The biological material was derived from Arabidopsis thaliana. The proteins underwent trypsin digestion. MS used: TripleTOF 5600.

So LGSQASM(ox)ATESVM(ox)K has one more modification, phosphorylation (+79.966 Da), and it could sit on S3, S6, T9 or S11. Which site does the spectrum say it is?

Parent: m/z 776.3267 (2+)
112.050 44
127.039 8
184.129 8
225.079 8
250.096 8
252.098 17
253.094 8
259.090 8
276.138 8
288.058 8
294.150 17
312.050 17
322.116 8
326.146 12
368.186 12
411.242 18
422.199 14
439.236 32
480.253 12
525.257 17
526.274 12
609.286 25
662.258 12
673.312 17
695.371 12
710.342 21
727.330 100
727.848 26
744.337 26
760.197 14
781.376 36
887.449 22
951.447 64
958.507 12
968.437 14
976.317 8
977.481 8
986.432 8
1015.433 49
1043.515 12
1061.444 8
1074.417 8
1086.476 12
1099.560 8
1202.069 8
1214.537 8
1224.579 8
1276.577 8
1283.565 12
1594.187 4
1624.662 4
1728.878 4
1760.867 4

The location is S3: LGS(ph)QASM(ox)ATESVM(ox)K. The ions y(9) at 1015.433, y(10) at 1086.476 and y(11) at 1214.537 fit S3 and not S6. The site that agrees with y(6) at 710.342, y(7) at 781.376 and y(9) at 1015.433 is S3 and not T9. The ion evidence from y(5) at 609.286, y(7) at 781.376 and y(9) at 1015.433 matches a modified S3 and not a modification on S11.

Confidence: 0.99
Labelled peaks:
276.138: y(2)-H2O
294.150: y(2)
368.186: b(4)-H3PO4
439.236: b(5)-H3PO4
480.253: y(4)
609.286: y(5)
710.342: y(6)
727.330: prec-H3PO4(2+)
744.337: b(8)-H3PO4
781.376: y(7)
951.447: y(9)-CH4SO
1015.433: y(9)
1061.444: b(11)-H3PO4
1086.476: y(10)
1214.537: y(11)
1283.565: y(12)-H3PO4